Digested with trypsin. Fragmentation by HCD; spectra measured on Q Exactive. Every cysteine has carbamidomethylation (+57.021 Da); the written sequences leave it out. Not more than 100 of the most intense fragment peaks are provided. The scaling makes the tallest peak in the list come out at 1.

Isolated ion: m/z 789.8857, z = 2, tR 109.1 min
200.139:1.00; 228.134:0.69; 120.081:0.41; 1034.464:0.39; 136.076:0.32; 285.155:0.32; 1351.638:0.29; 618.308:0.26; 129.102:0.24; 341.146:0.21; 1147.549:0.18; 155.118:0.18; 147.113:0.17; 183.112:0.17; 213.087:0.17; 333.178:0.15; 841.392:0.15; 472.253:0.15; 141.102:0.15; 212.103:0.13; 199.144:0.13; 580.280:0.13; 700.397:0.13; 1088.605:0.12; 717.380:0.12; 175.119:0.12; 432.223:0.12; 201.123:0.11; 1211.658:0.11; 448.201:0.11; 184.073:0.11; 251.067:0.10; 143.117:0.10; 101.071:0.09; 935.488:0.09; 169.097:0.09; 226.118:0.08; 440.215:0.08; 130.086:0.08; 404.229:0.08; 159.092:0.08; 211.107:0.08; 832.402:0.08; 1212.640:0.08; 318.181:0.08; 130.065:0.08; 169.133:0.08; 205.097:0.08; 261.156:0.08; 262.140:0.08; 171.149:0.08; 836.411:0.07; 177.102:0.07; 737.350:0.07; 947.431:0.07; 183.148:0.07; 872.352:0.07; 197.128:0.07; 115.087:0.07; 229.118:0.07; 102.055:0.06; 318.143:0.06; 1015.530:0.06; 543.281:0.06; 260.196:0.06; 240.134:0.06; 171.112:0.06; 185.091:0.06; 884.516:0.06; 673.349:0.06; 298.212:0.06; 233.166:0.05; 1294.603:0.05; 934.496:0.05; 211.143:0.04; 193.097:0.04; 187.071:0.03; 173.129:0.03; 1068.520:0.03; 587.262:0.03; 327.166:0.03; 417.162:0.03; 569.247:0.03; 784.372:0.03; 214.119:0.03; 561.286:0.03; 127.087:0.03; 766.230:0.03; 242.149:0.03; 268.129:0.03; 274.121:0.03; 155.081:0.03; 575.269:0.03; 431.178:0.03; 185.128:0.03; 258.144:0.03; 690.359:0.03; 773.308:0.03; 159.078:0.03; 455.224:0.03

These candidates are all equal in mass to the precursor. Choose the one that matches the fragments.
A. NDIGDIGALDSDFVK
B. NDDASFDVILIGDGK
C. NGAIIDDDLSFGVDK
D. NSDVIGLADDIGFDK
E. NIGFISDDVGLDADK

E - NIGFISDDVGLDADK. b and y ions matched to peaks: 1 for A, 1 for B, 2 for C, 2 for D and 16 for E.

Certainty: 99%
Fragment ions: {"y(1)": 147.113, "y(2)": 262.140, "y(3)": 333.178, "y(4)": 448.201, "y(5)": 561.286, "y(6)": 618.308, "y(7)": 717.380, "y(8)": 832.402, "y(9)": 947.431, "y(10)": 1034.464, "y(11)": 1147.549, "y(12)": 1294.603, "y(13)": 1351.638, "b(2)": 228.134, "b(3)": 285.155, "b(4)": 432.223, "y(1)-18": 129.102, "y(1)-17": 130.086, "y(4)-17": 431.178, "y(5)-18": 543.281, "b(2)-17": 211.107, "b(3)-17": 268.129, "a(2)": 200.139, "a(4)": 404.229, "internal IG-28": 143.117, "internal DA-28": 159.078, "internal IG": 171.112, "internal IS-28": 173.129, "internal GF-28": 177.102, "internal IS-18": 183.112, "internal DA": 187.071, "internal IS": 201.123, "internal GF": 205.097, "internal LD": 229.118, "internal IGF": 318.181, "internal SDDV": 417.162, "imm(F)": 120.081}